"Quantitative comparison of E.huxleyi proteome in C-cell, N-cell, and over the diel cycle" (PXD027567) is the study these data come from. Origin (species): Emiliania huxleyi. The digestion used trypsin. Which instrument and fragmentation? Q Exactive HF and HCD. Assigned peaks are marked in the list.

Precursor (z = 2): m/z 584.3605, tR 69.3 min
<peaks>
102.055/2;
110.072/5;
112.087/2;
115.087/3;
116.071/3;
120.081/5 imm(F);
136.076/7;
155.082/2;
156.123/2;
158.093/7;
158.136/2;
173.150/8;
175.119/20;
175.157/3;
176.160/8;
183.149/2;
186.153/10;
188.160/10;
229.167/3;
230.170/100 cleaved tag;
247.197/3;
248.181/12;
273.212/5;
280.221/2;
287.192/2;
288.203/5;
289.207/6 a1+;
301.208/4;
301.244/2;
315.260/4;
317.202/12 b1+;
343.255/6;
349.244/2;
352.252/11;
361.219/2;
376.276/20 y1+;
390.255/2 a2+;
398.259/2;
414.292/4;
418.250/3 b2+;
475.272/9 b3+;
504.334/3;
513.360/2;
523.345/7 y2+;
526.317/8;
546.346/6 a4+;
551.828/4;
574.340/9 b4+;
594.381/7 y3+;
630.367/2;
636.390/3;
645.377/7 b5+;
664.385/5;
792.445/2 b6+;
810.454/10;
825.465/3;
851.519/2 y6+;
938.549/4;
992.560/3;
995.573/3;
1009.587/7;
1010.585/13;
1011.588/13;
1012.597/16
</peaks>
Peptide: (+229.16)-STGVAFK(+229.16)
How sure: 99%
Other contenders: n/a
Theoretical neutral mass: 1166.7065 Da; Error: -0.0 ppm; Share of listed intensity explained: 43%; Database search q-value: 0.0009; Organism: Emiliania huxleyi; Order taken from the database: none